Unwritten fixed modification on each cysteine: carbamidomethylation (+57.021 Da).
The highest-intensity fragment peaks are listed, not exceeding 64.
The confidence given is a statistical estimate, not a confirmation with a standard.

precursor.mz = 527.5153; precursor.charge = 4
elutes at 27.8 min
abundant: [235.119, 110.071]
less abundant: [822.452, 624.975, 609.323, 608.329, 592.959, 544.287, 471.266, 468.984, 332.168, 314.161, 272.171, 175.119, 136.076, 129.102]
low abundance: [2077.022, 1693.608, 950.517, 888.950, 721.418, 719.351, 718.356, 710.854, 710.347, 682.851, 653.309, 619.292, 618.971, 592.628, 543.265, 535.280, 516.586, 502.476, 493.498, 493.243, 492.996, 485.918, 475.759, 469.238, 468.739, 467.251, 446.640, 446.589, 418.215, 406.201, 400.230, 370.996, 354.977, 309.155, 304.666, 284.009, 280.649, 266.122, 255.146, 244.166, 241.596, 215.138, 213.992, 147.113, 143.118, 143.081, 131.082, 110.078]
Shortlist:
  HPPPNQANYHQTLHAQPR at M+1 [fairly high]
Elemental formula: C92H136N32O26
Protein match: Mitogen-activated protein kinase kinase kinase 14 (MAP3K14, Q99558)
Location: 674-691
Labelled peaks:
ion	m/z
immonium H	110.071
immonium Y	136.076
y1	175.119
internal TL	215.138
b2	235.119
y2-NH3	255.146
internal HQ	266.122
y2	272.171
y5++	304.666
internal PPN	309.155
b3-H2O	314.161
b3	332.168
y3	400.230
y8-NH3++	467.251
y16++++	468.739
y4	471.266
y8++	475.759
y17++++	492.996
y17++++ 13C	493.243
y17++++ 13C2	493.498
y9-H2O++	535.280
b5	543.265
y9++	544.287
y5	608.329
b6-H2O	653.309
y11++	682.851
y12++	718.356
y6	721.418
y7	822.452
y8	950.517

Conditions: The sample is from Homo sapiens. Protease for the digest: trypsin. Fragmented using HCD.